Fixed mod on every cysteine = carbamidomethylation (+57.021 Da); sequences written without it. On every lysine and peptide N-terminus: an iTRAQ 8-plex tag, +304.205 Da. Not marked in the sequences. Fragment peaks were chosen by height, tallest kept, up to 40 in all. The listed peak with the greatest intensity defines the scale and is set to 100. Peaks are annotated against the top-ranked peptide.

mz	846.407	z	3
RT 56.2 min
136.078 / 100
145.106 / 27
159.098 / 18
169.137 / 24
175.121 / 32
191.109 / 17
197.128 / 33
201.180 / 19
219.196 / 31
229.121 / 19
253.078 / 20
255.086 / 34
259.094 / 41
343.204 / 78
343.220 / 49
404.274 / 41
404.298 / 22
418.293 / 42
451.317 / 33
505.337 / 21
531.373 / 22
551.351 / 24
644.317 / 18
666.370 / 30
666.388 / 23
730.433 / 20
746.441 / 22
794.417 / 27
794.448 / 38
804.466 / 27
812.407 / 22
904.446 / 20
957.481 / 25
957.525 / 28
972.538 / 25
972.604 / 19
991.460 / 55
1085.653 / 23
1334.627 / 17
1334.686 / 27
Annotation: Y immonium 136.078 | y3+ 343.204 | y8+ 991.460 | b1+ 404.274 | b4+ 794.448 | y1+ 175.121 | b3+ 666.370 | b8+ 1334.686 | b5+ 957.481 | b2+ 551.351 | y7+ 904.446 | y2-NH3+ 229.121 | y5+ 644.317
First choice: VFDQYYVDVLSPYWDPAR
Reliability: confident
Modifications: only the fixed ones
Elemental formula: C114[13C]7H169N26[15N]O33
Calculated mass: 2536.2581 Da
Bonds covered: 11 of 17
Residues the ladder does not order: Y6-D8, V9-L10, P12-Y13, W14-D15, P16-A17

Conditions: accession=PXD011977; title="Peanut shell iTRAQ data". The sample was sourced from Arachis hypogaea. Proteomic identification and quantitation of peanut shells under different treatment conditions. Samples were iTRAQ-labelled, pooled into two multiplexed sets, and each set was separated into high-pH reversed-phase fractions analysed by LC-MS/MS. The enzyme used for digestion was trypsin. Acquired on TripleTOF 5600.